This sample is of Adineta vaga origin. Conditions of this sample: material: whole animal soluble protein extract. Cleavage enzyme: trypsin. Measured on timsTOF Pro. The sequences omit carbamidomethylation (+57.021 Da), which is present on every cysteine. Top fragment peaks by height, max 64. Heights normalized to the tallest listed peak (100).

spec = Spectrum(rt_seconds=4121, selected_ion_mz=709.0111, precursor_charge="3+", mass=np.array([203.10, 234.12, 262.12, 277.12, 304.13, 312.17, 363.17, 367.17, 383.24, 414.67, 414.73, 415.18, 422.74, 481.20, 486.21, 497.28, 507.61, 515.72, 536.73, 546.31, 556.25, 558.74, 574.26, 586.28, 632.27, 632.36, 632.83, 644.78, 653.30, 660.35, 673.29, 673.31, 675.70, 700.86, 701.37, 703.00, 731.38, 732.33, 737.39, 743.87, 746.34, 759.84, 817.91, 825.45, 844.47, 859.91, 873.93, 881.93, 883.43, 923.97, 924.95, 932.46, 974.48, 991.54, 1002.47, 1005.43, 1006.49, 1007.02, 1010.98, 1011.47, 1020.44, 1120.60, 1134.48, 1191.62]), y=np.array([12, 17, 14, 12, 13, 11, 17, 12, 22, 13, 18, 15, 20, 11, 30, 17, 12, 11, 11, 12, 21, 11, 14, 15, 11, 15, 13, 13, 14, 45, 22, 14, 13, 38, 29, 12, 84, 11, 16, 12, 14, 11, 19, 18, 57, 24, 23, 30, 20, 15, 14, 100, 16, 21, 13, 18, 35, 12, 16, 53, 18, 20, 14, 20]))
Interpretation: NFTEFSHAAEFLANYHVK
Assignment confidence: almost certain
Also possible: none in contention
Precursor error: +2.3 ppm
Matched intensity: 46%
Bond coverage: 11 of 17
Neutral mass: 2124.011 Da
Order taken from the database: N1-F2, E4-F5, S6-A8, H16-K18
Matched peaks:
234.12  a2
262.12  b2
277.12  internal-EF
363.17  b3
367.17  internal-SHAA
383.24  y3
422.74  y7++
486.21  internal-ANYH
546.31  y4
558.74  b10-H2O++
632.27  b11-H2O++
660.35  y5
703.00  p-H2O+++
731.38  y6
743.87  y13++
844.47  y7
881.93  y15++
932.46  y16++
991.54  y8
1005.43  b9
1120.60  y9
1134.48  b10
1191.62  y10